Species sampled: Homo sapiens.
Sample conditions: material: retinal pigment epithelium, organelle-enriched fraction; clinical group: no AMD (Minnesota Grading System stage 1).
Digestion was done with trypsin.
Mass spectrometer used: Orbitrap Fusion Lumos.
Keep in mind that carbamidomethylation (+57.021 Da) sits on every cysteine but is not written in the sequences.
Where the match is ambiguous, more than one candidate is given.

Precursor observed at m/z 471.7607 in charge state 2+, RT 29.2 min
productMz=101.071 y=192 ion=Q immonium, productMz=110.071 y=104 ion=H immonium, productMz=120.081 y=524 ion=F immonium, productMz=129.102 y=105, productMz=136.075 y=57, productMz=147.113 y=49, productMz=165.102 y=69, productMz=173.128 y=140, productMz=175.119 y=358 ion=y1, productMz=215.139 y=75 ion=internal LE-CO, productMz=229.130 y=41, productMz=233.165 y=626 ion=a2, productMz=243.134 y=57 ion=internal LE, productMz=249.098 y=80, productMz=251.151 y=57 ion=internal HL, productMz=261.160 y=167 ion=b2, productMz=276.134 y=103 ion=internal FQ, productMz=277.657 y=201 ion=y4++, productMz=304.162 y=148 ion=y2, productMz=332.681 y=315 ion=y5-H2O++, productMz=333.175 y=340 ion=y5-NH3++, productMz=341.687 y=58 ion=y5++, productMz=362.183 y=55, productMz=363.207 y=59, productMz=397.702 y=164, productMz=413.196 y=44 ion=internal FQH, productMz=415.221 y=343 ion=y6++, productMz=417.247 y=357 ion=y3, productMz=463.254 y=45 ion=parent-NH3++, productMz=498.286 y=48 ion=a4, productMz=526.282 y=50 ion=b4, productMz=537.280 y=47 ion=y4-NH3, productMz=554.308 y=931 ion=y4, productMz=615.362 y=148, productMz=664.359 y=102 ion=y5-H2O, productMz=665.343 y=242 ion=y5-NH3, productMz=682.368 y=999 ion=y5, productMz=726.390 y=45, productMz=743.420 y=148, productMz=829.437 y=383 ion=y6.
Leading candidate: LFQHLER
Assignment confidence: 0.99
Molecular formula: C43H67N13O11; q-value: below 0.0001; From protein: ATP-binding cassette sub-family A member 2 (ABCA2, Q9BZC7); Residues: 1291-1297; Protein's organism: Homo sapiens; Stretches of unproven order: none